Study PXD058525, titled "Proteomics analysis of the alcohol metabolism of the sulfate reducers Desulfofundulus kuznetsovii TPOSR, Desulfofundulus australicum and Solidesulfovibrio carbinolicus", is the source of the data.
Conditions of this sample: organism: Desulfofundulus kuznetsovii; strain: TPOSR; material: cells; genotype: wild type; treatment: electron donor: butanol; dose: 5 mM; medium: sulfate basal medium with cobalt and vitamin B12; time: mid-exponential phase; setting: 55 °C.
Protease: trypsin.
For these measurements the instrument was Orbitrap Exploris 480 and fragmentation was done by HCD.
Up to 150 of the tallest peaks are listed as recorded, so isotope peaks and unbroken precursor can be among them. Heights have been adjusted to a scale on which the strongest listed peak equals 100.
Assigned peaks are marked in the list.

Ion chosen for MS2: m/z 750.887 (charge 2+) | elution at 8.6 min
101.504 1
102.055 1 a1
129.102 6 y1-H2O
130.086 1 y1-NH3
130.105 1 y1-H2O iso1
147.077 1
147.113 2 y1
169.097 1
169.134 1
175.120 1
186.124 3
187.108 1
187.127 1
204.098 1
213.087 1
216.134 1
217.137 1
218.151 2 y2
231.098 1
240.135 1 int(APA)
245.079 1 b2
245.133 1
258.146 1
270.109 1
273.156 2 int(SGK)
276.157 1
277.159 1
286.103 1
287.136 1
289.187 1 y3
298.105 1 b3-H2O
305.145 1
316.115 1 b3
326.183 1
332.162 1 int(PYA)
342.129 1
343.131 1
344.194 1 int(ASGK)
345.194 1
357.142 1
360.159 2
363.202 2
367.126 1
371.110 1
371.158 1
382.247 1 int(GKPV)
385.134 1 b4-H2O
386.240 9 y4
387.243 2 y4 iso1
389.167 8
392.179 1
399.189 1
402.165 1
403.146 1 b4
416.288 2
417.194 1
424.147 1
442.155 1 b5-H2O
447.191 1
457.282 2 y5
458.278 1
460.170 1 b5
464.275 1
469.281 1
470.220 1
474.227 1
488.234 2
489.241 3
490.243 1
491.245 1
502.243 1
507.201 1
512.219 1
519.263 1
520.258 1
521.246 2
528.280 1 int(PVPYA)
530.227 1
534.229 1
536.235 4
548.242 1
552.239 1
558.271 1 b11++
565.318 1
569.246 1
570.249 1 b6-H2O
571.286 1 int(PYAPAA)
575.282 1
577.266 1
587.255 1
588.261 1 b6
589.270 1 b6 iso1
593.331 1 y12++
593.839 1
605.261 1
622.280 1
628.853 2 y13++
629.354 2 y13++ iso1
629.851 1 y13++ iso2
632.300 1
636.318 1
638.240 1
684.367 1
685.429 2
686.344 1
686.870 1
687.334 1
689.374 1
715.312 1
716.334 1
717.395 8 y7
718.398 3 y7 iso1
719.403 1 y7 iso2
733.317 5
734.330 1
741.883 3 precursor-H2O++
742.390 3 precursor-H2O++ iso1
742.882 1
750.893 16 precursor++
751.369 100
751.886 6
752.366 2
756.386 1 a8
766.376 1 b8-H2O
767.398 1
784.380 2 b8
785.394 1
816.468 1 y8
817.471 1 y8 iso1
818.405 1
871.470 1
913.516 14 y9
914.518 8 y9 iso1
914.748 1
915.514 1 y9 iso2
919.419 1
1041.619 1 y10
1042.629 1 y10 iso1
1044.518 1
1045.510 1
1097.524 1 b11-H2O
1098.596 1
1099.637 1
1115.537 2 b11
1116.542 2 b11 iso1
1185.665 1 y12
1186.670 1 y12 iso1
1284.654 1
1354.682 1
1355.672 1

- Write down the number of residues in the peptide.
  It has 15 residues.

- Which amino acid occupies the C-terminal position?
  That is lysine (K).

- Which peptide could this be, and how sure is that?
  EDASGKPVPYAPAAK
Probability: 0.99

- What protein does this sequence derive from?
  Rhodanese-related sulfurtransferase (SAMN02745219_00175, A0A1M6AJZ1, Desulfofundulus thermosubterraneus), residues 240 to 254.

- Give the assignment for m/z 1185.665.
  The peak at m/z 1185.665 is assigned to y12, which represents the last 12 residues (SGKPVPYAPAAK), charge 1+.

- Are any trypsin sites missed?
  The peptide contains none.

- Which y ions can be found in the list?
  y1, y2, y3, y4, y5, y7, y8, y9, y10, y12 and y13.